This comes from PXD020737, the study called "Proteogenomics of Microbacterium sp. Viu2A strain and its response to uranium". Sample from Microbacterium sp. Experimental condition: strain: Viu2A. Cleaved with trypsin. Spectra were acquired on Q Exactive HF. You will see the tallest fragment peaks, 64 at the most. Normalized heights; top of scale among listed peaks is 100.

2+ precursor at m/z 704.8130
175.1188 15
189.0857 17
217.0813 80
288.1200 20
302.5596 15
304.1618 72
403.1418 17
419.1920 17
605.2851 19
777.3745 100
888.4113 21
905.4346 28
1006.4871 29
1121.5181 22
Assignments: 175.1188 is y1 +R | 304.1618 is y2 +E | 419.1920 is y3 +D | 605.2851 is y5 +SV | 777.3745 is y7 +AT | 905.4346 is y8 +Q | 1006.4871 is y9 +T | 1121.5181 is y10 +D | 217.0813 is b2 +TD | 288.1200 is b3 +A | 403.1418 is b4 +D | 888.4113 is y8-NH3 | 189.0857 is a2
Hits:
1. TDADTQATSVDER - 0.99
PTMs: none
Elemental formula: C54H89N17O27
Monoisotopic mass: 1407.6114 Da
Matched intensity: 97%
Cleavages seen: 9 of 12
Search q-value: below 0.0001
Neutral mass: 1407.611 Da
Residues whose order the peaks leave open: T1-D2, A7-T8, S9-V10